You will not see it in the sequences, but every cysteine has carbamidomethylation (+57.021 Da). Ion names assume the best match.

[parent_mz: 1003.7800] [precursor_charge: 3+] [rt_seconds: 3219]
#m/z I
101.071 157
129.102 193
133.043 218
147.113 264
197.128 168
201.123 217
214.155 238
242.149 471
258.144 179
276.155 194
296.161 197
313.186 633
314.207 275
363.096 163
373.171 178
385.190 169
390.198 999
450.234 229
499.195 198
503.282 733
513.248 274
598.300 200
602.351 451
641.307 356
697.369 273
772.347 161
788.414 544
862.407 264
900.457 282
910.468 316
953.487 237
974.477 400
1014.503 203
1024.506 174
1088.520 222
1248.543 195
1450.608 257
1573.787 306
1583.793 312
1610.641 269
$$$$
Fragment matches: [(147.113, "y1 +K"), (276.155, "y2 +E"), (390.198, "y3 +N"), (503.282, "y4 +I"), (602.351, "y5 +V"), (788.414, "y7 +GE"), (974.477, "y9 +GE"), (1088.520, "y10 +N"), (1248.543, "y11 +C"), (1450.608, "y13 +SD"), (1610.641, "y14 +C"), (242.149, "b2 +QL"), (313.186, "b3 +A"), (598.300, "b6 +PGM"), (697.369, "b7 +V"), (953.487, "b9 +QQ"), (129.102, "y1-18"), (258.144, "y2-18"), (373.171, "y3-17"), (296.161, "b3-17"), (450.234, "b5-17"), (101.071, "a1"), (214.155, "a2"), (363.096, "int(CSD)"), (385.190, "int(PGMV)"), (513.248, "int(PGMVQ)"), (641.307, "int(PGMVQQ)"), (133.043, "imm. C(cam)")]
Candidates:
1) QLAPGMVQQMQSVCSDCNGEGEVINEK at M+1 - 0.90
PTMs: only the fixed ones
Chemical formula: C120H198N36O46S4
Monoisotopic mass: 3007.3144 Da
Bonds covered: 16 of 26
Measured neutral mass: 3008.318 Da (M+1 peak)

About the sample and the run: Sample: Homo sapiens. Conditions of this sample: strain: HEK293; material: cells; extract: total proteome; method: SILAC labelling; fraction: 02. Cleaved with trypsin. Method used for fragmentation: HCD.